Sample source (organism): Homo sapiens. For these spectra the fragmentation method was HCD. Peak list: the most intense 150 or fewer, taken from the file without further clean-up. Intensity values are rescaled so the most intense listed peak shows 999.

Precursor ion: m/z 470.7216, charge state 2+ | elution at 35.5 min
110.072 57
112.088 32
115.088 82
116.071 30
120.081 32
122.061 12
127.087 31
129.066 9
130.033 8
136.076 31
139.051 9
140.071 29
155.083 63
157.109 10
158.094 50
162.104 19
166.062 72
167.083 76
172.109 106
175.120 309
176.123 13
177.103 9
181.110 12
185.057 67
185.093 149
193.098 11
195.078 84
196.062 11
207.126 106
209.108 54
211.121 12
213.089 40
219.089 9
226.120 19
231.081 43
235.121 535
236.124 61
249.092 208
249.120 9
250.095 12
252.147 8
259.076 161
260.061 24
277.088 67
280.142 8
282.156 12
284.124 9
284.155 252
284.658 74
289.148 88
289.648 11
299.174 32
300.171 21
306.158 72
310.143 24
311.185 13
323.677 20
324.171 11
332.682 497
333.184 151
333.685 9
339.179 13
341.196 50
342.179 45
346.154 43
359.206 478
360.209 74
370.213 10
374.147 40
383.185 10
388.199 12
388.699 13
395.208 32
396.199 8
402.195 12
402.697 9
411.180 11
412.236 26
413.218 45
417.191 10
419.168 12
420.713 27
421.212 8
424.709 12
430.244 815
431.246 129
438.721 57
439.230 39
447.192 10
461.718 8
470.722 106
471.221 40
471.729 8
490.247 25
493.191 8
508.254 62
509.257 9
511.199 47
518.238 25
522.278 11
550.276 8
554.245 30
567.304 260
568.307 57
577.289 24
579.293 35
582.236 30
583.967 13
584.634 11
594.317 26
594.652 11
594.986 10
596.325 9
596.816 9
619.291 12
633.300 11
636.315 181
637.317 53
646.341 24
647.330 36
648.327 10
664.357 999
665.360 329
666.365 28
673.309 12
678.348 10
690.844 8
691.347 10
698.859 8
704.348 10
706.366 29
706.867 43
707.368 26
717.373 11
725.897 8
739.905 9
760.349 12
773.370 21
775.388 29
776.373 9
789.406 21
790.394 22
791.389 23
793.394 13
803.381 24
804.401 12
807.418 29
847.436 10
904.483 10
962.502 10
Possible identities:
1. M[Oxidation]EPHAPSR	0.99
Elemental formula: C38H61N13O13S; Calculated mass: 939.4233 Da; Error: +5.7 ppm; Intensity explained: 75%; Bond coverage: 6 of 7; From protein: Ras-specific guanine nucleotide-releasing factor RalGPS2 (RALGPS2, Q86X27); Residues: 376-383; Species: Homo sapiens; Observed mass: 939.429 Da
Fragment ions:
mz,ion
110.072,immonium H
112.088,immonium R-NH3
157.109,y1-H2O
158.094,y1-NH3
167.083,PS-H2O internal
175.120,y1
176.123,y1 13C
185.093,PS internal
207.126,PH-CO internal
213.089,b2-CH4SO
235.121,PH internal
236.124,PH internal 13C
249.092,a2
250.095,a2 13C
259.076,b2-H2O
277.088,b2
284.155,y5 2+
284.658,y5 2+ 13C
306.158,PHA internal
310.143,b3-CH4SO
323.677,y6-H2O 2+
324.171,y6-NH3 2+
332.682,y6 2+
333.184,y6 2+ 13C
333.685,y6 2+ 13C2
341.196,y3-H2O
342.179,y3-NH3
359.206,y3
360.209,y3 13C
388.199,y7-H2O 2+
412.236,y4-H2O
413.218,y4-NH3
430.244,y4
431.246,y4 13C
438.721,parent-CH4SO 2+
461.718,parent-H2O 2+
470.722,parent 2+
471.221,parent 2+ 13C
490.247,PHAPS internal
493.191,b4-H2O
511.199,b4
518.238,b5-CH4SO
550.276,y5-NH3
554.245,a5
567.304,y5
568.307,y5 13C
582.236,b5
646.341,y6-H2O
647.330,y6-NH3
648.327,y6-NH3 13C
664.357,y6
665.360,y6 13C
666.365,y6 13C2
775.388,y7-H2O
776.373,y7-NH3
793.394,y7